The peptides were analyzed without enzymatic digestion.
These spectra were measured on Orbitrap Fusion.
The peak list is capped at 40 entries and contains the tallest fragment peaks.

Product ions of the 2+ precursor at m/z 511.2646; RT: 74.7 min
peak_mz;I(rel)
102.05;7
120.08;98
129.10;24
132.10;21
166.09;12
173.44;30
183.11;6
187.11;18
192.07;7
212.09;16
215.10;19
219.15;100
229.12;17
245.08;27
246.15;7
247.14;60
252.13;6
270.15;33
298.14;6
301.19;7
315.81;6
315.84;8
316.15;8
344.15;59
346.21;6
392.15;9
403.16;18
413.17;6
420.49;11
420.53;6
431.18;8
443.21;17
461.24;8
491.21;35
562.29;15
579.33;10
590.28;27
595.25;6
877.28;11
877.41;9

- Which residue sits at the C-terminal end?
  The residue is leucine or isoleucine (L/I).

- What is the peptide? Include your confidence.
  FVVDEVSNI
Confidence: high, 99%
Could also be: none

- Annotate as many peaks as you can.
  {"a2": 219.15, "immonium F": 120.08, "b2": 247.14, "int. VDE": 344.15, "int. DE": 245.08, "b5": 590.28, "y1": 132.10, "int. VD": 215.10, "int. VS": 187.11, "y2-NH3": 229.12, "int. VVDE": 443.21, "a5": 562.29, "b4": 461.24, "int. DEVS": 431.18, "y3-NH3": 316.15, "immonium E": 102.05, "y2": 246.15, "b3": 346.21}

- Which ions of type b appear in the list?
  b2, b3, b4 and b5.